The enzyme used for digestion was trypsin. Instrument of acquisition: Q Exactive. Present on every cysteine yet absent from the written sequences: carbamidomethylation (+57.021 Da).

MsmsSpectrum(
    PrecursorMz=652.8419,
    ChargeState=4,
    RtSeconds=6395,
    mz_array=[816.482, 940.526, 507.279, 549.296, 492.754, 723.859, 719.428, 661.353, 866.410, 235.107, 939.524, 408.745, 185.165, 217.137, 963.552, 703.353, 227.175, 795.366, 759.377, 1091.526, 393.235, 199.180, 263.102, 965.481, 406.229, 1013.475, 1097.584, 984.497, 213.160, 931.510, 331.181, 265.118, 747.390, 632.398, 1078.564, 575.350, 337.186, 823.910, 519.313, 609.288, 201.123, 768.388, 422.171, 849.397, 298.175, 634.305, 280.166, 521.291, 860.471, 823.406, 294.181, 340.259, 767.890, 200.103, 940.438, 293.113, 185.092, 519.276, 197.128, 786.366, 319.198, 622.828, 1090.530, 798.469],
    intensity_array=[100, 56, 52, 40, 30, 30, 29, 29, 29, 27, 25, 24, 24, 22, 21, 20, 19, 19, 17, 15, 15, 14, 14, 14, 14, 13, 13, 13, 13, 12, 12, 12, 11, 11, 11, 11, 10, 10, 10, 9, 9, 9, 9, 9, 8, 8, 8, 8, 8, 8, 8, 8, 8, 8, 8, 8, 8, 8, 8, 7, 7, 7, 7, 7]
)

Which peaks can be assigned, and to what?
[(319.198, "y3"), (406.229, "y4"), (519.313, "y5"), (632.398, "y6"), (719.428, "y7"), (816.482, "y8"), (408.745, "y8++"), (963.552, "y9"), (393.235, "b3"), (507.279, "b4"), (661.353, "b6"), (331.181, "b6++"), (984.497, "b9"), (492.754, "b9++"), (1097.584, "b10"), (549.296, "b10++"), (622.828, "b11++"), (723.859, "b13++"), (759.377, "b14++"), (823.406, "b15++"), (201.123, "y2-NH3"), (798.469, "y8-H2O"), (747.390, "y14-H2O++"), (185.092, "int PS"), (199.180, "int LL-CO"), (200.103, "int AQ"), (227.175, "int LL"), (235.107, "int FS"), (280.166, "int PSL-H2O"), (298.175, "int PSL"), (823.910, "b15++ M+1")]

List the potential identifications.
RVHNPGPPEIFSDAQFPSLLSTAK - confident

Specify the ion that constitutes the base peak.
Ion y8 is the peak at m/z 816.482: the last 8 residues (PSLLSTAK), charge 1+.

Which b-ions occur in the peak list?
b3, b4, b6, b9, b10, b11, b13, b14 and b15.

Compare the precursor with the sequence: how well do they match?
The theoretical m/z is 652.8434, which gives an error of -2.3 ppm.